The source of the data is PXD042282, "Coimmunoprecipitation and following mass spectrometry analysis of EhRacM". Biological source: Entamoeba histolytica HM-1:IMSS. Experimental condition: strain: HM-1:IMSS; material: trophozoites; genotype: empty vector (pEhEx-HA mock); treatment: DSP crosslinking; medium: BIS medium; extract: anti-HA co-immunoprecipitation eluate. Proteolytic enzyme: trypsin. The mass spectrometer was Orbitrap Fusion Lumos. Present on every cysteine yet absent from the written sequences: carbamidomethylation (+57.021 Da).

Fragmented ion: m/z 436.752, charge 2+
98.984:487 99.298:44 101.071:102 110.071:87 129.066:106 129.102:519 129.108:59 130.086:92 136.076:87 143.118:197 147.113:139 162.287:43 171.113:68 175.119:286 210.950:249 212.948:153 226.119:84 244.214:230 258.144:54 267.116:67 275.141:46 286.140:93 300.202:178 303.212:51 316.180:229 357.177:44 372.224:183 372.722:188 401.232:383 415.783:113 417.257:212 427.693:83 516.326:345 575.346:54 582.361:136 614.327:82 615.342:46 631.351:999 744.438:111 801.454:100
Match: AGIDVNKR
Assignment confidence: 0.99
Modifications: none
Molecular formula: C36H65N13O12
Explained intensity: 53%
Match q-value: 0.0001
Observed mass: 871.489 Da
Marked peaks: 175.119 = y1, 303.212 = y2, 417.257 = y3, 516.326 = y4, 631.351 = y5, 316.180 = y5++, 744.438 = y6, 372.722 = y6++, 801.454 = y7, 401.232 = y7++, 129.066 = b2, 357.177 = b4, 614.327 = y5-NH3, 101.071 = a2, 143.118 = internal-GI-CO, 171.113 = internal-GI, 286.140 = internal-GID